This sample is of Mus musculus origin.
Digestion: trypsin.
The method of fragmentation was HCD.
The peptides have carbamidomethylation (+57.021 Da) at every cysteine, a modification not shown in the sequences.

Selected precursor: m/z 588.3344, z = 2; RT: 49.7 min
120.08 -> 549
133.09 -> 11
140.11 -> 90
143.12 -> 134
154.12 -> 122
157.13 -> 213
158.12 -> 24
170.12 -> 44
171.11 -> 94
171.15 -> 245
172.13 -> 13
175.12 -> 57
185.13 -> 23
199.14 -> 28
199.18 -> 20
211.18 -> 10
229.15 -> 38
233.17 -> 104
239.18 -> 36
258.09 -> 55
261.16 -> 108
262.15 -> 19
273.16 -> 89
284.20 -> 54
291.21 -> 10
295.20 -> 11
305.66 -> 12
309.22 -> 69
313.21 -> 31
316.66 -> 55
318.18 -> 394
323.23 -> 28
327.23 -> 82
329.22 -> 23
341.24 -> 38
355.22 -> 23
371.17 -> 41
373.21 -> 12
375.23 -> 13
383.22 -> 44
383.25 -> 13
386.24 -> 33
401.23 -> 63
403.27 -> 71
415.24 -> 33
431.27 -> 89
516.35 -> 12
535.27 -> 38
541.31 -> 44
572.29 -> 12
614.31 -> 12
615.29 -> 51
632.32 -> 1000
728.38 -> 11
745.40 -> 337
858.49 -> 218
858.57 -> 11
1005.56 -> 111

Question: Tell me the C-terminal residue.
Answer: Arginine, written R.

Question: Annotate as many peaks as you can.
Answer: [(175.12, "y1"), (262.15, "y2"), (375.23, "y3"), (535.27, "y4"), (632.32, "y5"), (316.66, "y5 2+"), (745.40, "y6"), (373.21, "y6 2+"), (858.49, "y7"), (1005.56, "y8"), (171.11, "b2"), (318.18, "b3"), (431.27, "b4"), (614.31, "y5-H2O"), (615.29, "y5-NH3"), (728.38, "y6-NH3"), (143.12, "a2"), (403.27, "a4"), (233.17, "int(LF-CO)"), (258.09, "int(PC)"), (261.16, "int(LF)"), (371.17, "int(LPC)"), (120.08, "imm(F)")]

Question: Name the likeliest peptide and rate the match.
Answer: GLFLLPCLSR
Certainty: firm, 99%